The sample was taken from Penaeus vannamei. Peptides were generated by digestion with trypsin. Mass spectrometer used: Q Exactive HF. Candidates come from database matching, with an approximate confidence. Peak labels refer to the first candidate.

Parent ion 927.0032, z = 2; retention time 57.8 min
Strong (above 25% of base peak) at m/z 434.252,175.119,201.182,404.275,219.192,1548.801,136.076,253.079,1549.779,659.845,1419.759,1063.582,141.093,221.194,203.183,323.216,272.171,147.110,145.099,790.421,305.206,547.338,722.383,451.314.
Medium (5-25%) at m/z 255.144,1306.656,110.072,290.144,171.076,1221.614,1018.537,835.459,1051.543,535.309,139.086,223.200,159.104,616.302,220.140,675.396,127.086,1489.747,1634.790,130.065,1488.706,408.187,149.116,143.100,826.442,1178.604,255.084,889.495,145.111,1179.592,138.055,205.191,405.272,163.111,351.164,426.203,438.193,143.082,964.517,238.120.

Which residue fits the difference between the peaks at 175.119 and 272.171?
The observed gap, 97.052, agrees with the residue mass of proline (P), 97.053.

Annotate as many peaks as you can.
y1+ +R = 175.119 | y2+ +P = 272.171 | y6+ = 722.383 | y7+ +I = 835.459 | y8+ +E = 964.517 | y9+ +V = 1063.582 | y10+ +D = 1178.604 | y11+ +Q = 1306.656 | y12+ +I = 1419.759 | b1+ +(+304.21)-E = 434.252 | b2+ +I = 547.338 | b3+ +Q = 675.396 | b4+ +D = 790.421 | b5+ +V = 889.495 | b6+ +E = 1018.537 | y2-NH3+ = 255.144 | imm. Y = 136.076

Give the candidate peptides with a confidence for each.
1. (+304.21)-EIQDVEISTYVPR (confident)